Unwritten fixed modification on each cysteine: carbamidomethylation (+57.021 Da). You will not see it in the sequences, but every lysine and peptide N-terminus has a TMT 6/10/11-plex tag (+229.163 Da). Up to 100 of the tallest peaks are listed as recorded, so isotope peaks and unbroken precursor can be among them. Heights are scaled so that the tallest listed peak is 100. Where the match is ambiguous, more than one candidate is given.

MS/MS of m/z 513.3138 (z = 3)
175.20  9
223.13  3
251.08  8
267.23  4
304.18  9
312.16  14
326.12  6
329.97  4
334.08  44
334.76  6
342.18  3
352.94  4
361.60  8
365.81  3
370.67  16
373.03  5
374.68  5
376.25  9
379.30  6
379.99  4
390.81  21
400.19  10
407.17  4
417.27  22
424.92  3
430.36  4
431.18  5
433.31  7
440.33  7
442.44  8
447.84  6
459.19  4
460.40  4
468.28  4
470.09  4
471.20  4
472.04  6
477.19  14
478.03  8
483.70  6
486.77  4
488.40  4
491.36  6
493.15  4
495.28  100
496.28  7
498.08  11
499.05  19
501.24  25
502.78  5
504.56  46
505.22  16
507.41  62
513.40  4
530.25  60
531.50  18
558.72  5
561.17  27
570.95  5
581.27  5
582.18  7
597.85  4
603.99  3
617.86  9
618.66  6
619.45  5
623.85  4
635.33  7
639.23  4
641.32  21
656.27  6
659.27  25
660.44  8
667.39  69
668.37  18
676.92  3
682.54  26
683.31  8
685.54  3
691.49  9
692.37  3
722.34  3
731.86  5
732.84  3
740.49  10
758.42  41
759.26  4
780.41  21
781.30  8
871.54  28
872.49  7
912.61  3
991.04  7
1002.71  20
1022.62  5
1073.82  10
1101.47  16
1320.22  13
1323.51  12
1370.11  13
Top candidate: AVATSVLHLLER
Match probability: 99%
Competing matches: -
Modified residues: only the fixed ones; Molecular formula: C66[13C]4H121N18[15N]O19; Monoisotopic mass: 1536.9191 Da; Mass error: +0.3 ppm; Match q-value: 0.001; Protein match: ADAMTS-like protein 3 (ADAMTSL3, P82987); Residues: 1376-1387; Species: Homo sapiens; Measured neutral mass: 1536.920 Da; Order taken from the database: A1-T4
Annotated peaks: 175.20 (y1), 304.18 (y2), 334.08 (y5(2+)), 370.67 (b6-18(2+)), 390.81 (y6(2+)), 400.19 (b2 or y3-17), 417.27 (y3), 440.33 (y7(2+)), 483.70 (y8(2+)), 504.56 (b8(2+)), 507.41 (parent-18(3+)), 530.25 (y4), 617.86 (b10(2+)), 641.32 (b5-18), 659.27 (b5), 660.44 (b5+i), 667.39 (y5), 668.37 (y5+i), 682.54 (b11(2+)), 758.42 (b6), 759.26 (b6+i), 780.41 (y6), 781.30 (y6+i), 871.54 (b7), 872.49 (b7+i)

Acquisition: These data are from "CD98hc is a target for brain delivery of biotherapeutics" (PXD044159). Taxon: Homo sapiens. Cleavage enzyme: trypsin. Precursors were fragmented using CID; instrument: Orbitrap Fusion. Expect fragment mass errors of up to 0.5 m/z.